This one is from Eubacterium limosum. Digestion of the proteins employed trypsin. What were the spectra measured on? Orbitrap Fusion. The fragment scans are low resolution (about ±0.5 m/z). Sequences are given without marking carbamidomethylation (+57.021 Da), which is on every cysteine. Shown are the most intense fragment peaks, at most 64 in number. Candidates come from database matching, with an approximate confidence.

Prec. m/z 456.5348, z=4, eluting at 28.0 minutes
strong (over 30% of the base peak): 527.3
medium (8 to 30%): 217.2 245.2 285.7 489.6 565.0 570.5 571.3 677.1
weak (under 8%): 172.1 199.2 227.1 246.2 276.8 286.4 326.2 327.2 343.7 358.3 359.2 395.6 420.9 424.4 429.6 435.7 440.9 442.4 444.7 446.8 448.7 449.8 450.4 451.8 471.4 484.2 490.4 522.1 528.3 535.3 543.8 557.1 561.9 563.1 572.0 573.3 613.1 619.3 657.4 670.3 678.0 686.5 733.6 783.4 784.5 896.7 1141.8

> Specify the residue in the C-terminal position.
Lysine, K.

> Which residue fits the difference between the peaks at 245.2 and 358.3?
Peak-to-peak difference 113.1; matches leucine or isoleucine (L/I), residue mass 113.1.

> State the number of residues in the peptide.
The peptide is 17 residues long.

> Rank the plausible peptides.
{"MIIIGEKLNGAIPVVKK": "99%"}

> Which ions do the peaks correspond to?
a2 (217.2); b2-H2O (227.1); b2 (245.2); y5 2+ (285.7); b3 (358.3); b3 isotope (359.2); y14 3+ (489.6); y15 3+ (527.3); b11-H2O 2+ (561.9); y16 3+ (565.0); y5 (570.5); y5 isotope (571.3); b6 (657.4); y13 2+ (677.1); y14 2+ (733.6)